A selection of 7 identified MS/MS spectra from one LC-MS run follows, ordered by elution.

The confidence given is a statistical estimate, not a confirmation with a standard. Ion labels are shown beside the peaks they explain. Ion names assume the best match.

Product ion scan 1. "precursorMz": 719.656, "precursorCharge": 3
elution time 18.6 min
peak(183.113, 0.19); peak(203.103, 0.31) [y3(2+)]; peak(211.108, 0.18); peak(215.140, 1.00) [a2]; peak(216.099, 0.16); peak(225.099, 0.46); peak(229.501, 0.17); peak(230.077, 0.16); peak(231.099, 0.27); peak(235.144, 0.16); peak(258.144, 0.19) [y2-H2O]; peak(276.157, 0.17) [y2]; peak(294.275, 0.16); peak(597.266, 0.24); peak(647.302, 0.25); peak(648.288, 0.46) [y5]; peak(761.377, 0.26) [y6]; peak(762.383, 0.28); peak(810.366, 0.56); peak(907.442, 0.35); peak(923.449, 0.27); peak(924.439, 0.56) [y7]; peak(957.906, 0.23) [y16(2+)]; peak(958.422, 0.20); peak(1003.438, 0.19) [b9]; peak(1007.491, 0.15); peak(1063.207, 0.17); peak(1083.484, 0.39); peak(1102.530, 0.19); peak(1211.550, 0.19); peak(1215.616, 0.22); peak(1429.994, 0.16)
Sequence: EISSNKNDDTEYIENEEK, probability 0.90

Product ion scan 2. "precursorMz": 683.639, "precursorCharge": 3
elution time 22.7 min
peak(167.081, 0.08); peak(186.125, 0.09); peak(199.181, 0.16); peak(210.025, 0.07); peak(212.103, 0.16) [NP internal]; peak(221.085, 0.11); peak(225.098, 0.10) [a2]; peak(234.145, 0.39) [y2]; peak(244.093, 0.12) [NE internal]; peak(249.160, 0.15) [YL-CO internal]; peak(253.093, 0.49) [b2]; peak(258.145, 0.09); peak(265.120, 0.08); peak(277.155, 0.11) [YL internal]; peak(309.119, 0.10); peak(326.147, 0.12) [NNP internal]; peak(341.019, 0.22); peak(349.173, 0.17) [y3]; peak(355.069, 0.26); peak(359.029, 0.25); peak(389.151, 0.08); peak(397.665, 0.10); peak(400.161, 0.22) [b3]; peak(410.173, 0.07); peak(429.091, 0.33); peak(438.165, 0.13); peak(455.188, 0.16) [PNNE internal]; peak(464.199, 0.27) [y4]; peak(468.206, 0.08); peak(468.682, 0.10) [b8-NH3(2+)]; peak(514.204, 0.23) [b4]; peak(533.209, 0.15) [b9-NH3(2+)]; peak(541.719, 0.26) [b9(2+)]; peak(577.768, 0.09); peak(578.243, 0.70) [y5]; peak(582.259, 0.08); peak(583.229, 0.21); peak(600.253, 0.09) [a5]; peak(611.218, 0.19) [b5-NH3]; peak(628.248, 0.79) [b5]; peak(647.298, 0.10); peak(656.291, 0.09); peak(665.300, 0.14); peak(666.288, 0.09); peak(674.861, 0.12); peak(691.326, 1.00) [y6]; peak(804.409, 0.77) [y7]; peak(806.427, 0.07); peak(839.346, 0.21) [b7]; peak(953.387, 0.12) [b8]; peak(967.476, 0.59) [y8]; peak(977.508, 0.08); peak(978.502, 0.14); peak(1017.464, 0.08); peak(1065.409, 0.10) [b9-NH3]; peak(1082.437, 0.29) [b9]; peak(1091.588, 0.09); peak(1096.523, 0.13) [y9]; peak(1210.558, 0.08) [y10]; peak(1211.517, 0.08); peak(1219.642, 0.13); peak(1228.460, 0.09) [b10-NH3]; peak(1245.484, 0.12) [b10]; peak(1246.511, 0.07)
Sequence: DHFNNPNNEYLINDDSK, probability 0.99

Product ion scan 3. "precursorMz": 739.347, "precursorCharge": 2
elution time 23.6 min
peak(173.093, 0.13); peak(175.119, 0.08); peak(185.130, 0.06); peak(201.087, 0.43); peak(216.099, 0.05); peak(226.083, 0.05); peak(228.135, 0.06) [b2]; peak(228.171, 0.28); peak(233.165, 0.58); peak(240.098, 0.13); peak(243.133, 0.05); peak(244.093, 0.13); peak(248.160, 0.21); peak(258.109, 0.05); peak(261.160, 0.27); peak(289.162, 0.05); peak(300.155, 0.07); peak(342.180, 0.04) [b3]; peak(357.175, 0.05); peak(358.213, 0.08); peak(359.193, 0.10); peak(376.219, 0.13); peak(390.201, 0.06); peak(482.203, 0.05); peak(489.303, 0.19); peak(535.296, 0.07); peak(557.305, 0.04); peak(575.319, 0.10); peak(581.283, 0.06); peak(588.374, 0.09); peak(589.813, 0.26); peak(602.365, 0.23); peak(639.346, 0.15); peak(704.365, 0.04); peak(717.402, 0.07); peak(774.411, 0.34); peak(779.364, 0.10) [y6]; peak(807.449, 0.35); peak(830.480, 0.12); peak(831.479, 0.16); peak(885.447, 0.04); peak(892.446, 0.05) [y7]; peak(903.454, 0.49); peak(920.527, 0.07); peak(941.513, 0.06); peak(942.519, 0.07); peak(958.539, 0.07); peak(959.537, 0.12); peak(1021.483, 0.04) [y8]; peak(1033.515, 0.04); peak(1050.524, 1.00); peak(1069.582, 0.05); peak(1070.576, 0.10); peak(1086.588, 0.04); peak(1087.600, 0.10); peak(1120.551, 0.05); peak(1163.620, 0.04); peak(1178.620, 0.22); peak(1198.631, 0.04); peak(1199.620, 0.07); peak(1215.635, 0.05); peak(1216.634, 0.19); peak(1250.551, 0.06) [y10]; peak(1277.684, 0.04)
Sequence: INNDEIC(cam)TELEK, probability 0.90
Further peaks fit a co-eluting peptide: AEVKFEGDTLVNR/2 at m/z 739.39, with 175.119 (y1) | 201.087 (b2) | 289.162 (y2) | 300.155 (b3) | 575.319 (b5) | 602.365 (y5) | 704.365 (b6) | 774.411 (y7) | 903.454 (y8) | 1050.524 (y9) | 1178.620 (y10) | 1277.684 (y11)

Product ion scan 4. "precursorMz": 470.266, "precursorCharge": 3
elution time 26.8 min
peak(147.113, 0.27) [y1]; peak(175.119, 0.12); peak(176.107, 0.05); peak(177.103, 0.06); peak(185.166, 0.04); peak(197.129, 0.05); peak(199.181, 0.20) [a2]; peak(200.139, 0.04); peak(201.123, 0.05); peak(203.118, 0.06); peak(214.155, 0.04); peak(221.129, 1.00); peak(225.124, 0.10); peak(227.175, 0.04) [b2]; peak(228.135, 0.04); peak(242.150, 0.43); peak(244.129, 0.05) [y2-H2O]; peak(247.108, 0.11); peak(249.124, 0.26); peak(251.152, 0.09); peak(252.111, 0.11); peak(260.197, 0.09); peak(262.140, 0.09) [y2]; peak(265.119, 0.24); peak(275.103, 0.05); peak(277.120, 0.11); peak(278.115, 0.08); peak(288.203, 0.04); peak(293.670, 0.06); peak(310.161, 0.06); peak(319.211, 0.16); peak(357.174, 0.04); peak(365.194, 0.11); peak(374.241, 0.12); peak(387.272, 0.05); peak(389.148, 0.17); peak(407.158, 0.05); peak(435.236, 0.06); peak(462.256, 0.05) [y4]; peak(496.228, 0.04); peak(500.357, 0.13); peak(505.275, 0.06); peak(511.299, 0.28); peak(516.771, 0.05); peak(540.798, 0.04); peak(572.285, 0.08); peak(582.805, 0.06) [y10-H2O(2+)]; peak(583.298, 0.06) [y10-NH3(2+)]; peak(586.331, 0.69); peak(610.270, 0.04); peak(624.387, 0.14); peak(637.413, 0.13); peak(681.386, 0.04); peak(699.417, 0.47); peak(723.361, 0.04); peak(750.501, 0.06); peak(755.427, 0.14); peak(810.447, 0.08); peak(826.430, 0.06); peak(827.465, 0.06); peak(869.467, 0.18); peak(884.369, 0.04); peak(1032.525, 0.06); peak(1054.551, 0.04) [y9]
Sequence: ILQDINHLSIDK, probability 0.90
Further peaks fit a co-eluting peptide: TFEYNMIHNIK/3 at m/z 470.57, with 249.124 (b2) | 260.197 (y2) | 374.241 (y3) | 511.299 (y4) | 755.427 (y6) | 869.467 (y7) | 1032.525 (y8)

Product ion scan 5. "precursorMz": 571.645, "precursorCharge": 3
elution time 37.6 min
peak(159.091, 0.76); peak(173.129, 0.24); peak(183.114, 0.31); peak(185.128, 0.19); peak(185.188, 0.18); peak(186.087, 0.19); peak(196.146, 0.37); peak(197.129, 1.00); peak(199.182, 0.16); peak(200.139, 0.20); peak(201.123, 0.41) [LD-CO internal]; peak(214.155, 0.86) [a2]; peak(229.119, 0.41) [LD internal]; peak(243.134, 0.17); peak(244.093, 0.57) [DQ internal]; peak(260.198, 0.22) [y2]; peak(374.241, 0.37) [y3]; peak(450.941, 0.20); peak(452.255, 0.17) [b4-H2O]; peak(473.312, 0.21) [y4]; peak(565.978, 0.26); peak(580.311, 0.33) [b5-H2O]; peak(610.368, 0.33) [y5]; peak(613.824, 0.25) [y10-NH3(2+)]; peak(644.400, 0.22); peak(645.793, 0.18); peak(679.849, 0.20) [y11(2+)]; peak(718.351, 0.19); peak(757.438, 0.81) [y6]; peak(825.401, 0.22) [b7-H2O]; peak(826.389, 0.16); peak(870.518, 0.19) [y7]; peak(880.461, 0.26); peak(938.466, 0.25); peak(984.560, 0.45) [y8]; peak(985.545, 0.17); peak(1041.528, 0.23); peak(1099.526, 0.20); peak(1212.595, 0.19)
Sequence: QILDQMNIFHVNLK, probability 0.99

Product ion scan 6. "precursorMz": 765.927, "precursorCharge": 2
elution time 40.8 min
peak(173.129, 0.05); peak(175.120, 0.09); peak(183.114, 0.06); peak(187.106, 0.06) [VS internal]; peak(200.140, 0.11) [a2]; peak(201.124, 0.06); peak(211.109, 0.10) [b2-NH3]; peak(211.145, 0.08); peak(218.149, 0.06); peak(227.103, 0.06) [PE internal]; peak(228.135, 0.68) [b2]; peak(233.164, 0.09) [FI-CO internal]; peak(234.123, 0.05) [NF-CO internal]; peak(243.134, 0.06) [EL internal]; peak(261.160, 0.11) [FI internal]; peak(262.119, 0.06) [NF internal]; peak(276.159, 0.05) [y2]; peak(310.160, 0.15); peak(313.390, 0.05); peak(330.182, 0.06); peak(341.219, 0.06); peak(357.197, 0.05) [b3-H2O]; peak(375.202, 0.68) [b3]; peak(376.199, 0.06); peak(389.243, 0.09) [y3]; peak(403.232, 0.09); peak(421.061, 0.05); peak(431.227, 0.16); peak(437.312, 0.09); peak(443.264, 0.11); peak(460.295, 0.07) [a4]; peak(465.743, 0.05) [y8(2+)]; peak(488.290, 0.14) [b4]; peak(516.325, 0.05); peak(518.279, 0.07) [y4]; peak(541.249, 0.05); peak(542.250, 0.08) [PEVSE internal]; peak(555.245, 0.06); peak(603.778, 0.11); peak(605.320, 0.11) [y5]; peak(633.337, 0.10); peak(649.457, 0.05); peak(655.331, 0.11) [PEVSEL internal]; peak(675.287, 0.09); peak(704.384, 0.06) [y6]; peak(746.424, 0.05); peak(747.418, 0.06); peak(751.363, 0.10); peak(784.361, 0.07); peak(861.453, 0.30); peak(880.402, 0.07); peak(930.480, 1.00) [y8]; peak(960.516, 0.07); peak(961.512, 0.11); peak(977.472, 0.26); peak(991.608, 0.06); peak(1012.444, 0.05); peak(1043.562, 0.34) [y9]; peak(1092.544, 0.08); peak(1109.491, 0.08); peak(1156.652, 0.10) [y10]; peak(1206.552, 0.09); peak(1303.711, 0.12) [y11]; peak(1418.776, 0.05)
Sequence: LNFILPEVSELEK, probability 0.99
Further peaks fit a co-eluting peptide: IPLIIVLNDVPPTDEYYGHK/3 at m/z 766.08, with 211.145 (b2) | 437.312 (b4) | 1012.444 (y8) | 1109.491 (y9) | 1206.552 (y10)

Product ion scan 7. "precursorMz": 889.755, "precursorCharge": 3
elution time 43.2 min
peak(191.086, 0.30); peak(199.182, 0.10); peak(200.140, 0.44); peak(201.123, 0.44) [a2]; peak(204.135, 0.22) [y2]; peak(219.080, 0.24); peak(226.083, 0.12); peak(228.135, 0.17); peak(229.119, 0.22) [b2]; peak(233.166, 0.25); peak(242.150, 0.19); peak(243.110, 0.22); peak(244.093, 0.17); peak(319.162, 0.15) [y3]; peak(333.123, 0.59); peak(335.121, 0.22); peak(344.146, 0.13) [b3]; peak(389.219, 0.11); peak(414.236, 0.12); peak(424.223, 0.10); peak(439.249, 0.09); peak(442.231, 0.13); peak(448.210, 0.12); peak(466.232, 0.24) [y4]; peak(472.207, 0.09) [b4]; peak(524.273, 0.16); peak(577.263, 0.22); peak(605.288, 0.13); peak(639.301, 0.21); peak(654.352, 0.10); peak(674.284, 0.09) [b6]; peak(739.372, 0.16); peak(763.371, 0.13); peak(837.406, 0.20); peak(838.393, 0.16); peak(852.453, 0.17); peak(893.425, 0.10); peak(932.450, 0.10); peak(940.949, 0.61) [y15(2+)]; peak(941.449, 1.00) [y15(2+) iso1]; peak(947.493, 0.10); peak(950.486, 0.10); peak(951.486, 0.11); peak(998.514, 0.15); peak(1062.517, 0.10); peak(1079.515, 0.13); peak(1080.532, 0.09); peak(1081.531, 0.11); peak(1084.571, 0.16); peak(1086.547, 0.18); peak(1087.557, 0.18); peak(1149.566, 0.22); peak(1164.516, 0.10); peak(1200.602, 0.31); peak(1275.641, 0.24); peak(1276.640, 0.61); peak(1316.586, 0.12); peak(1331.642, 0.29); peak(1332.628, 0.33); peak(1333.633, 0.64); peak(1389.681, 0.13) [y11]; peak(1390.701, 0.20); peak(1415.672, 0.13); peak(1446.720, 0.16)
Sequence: DLDQMALPPC(cam)HILC(cam)QFYVFDGK, probability 0.90

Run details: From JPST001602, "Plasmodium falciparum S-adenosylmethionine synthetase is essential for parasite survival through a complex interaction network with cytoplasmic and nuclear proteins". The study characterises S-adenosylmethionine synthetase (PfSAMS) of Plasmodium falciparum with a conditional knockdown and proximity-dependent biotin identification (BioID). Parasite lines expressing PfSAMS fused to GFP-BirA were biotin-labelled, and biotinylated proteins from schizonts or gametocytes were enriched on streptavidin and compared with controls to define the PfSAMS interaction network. Sample conditions: organism: Plasmodium falciparum; strain: NF54; extract: streptavidin pull-down of biotinylated proteins; method: nanoLC-MS/MS Orbitrap Exploris 480 DDA positive mode. The proteins underwent trypsin digestion. Fragmented by HCD.